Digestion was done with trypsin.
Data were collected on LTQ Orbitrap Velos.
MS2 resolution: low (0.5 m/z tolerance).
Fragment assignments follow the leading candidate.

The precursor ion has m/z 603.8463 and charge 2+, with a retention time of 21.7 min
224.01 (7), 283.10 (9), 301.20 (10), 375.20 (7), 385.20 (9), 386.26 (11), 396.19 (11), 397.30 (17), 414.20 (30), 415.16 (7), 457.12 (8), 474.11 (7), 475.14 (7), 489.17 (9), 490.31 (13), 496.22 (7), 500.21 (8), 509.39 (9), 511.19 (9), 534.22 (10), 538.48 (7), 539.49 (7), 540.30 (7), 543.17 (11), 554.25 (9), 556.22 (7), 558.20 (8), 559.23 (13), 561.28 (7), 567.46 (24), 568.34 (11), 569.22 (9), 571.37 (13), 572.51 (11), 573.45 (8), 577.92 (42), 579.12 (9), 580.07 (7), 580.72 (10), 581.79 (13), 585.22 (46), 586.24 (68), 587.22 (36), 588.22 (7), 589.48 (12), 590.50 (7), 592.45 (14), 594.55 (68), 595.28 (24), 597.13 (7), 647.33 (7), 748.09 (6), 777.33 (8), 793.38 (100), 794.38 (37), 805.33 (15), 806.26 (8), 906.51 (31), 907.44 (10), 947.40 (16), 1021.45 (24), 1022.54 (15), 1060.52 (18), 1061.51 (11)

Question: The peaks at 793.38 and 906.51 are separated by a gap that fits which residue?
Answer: Peak-to-peak difference 113.13; matches leucine or isoleucine (L/I), residue mass 113.08.

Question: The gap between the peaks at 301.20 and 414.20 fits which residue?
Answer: The difference is 113.00, which corresponds to leucine or isoleucine (L/I), residue mass 113.08.

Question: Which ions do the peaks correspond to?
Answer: y7 = 793.38, y8 = 906.51, y9 = 1021.45, b3 = 301.20, b4 = 414.20, b5 = 511.19, b7 = 777.33, b9 = 947.40, b10 = 1060.52, b3-H2O = 283.10, b4-H2O = 396.19, a4 = 386.26, y7 2+ or b4-NH3 = 397.30, parent-H2O 2+ = 594.55, b4 M+1 = 415.16, y7 M+1 = 794.38, y8 M+1 = 907.44, y9 M+1 = 1022.54, b10 M+1 = 1061.51

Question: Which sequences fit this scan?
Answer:
- GKDLPEHAVLK (confidence 0.99)

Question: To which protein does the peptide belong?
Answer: Heterogeneous nuclear ribonucleoprotein U (Hnrnpu, Q8VEK3), residues 601 to 611.